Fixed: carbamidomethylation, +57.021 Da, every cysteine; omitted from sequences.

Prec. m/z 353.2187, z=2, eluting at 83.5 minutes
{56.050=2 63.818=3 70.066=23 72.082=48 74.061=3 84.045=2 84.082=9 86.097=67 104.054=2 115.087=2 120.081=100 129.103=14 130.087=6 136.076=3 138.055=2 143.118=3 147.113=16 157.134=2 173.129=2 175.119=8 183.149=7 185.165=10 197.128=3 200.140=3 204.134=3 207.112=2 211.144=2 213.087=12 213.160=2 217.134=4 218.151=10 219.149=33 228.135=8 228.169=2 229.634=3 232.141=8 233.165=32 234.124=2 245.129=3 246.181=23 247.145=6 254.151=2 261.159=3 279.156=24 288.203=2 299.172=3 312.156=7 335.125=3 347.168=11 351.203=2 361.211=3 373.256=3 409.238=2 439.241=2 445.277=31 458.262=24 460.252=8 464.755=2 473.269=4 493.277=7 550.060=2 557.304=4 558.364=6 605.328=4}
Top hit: FIGGIAK
Confidence: probable, 90%
PTMs: none
Chemical formula: C34H56N8O8
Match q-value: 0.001
Observed mass: 704.423 Da
Order not fixed by the main ion series: G3-I5
Labelled peaks: 84.082 (imm K-NH3) | 86.097 (imm L/I) | 120.081 (imm F) | 129.103 (y1-H2O) | 130.087 (y1-NH3) | 147.113 (y1) | 200.140 (y2-H2O) | 218.151 (y2) | 228.135 (int(IGG)) | 233.165 (a2) | 261.159 (b2) | 299.172 (int(GGIA)) | 445.277 (y5) | 558.364 (y6)

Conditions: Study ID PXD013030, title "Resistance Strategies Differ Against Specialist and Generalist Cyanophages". Sample conditions: organism: Synechococcus; treatment: cyanophage infection. Protease: trypsin. The measurements used Q Exactive as the mass spectrometer and HCD for fragmentation.